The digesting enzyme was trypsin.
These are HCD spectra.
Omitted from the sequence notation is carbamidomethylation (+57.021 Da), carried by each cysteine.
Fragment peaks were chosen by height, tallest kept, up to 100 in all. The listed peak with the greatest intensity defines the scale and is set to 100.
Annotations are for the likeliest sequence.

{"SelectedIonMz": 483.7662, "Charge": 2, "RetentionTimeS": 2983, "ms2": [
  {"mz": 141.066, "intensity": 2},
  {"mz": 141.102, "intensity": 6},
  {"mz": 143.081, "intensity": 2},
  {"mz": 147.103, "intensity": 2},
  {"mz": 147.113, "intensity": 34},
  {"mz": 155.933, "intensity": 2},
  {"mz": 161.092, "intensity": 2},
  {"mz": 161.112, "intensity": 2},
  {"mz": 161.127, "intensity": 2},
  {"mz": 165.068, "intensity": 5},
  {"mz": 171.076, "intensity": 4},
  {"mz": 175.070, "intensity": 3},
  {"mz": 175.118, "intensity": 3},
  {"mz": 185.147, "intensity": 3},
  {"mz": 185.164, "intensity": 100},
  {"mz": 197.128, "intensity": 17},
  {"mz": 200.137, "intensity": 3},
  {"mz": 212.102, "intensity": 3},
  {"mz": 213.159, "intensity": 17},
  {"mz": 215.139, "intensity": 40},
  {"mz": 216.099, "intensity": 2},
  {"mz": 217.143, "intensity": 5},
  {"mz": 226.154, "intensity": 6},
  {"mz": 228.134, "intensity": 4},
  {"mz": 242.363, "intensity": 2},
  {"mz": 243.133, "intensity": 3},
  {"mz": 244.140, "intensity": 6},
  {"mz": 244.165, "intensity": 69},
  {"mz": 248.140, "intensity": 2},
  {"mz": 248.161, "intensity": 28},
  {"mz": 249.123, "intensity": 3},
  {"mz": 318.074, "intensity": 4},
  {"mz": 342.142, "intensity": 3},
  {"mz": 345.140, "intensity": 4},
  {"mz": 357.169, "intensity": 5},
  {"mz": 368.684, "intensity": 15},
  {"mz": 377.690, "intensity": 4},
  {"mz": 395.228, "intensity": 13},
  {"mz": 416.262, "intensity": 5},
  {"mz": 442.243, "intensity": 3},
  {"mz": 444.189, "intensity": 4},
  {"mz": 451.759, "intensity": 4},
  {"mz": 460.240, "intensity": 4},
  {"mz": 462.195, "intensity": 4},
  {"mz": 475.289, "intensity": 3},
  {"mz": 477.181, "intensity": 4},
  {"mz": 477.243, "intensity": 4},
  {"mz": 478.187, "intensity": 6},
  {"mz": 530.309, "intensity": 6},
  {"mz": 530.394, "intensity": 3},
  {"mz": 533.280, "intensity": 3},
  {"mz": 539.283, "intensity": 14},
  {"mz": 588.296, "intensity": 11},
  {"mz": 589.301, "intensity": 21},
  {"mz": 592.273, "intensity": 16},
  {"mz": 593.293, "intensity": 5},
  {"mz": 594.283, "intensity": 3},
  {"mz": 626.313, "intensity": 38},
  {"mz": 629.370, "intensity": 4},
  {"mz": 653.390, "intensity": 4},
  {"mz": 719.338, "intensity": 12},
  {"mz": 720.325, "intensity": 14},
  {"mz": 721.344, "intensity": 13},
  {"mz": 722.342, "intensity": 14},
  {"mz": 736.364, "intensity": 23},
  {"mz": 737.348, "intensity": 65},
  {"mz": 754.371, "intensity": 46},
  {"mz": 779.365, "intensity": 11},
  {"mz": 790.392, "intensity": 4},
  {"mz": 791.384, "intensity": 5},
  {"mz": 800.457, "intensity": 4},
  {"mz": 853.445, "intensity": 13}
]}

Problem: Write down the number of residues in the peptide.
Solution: The peptide is 9 residues long.

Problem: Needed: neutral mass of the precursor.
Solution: With 1.00728 as the proton mass, (m/z − 1.00728) × 2 = 965.518 Da.

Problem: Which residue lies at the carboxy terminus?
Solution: It is lysine (K).

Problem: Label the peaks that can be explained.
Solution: 147.11 is y1; 185.16 is a2; 213.16 is b2; 216.10 is int(QS); 228.13 is int(VQ); 248.16 is y2; 249.12 is int(FT); 368.68 is y7-H2O²⁺; 377.69 is y7²⁺; 395.23 is y3; 539.28 is y5; 626.31 is y6; 736.36 is y7-H2O; 737.35 is y7-NH3; 754.37 is y7; 853.45 is y8

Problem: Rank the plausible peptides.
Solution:
* LVQSGSFTK (secure, 99%)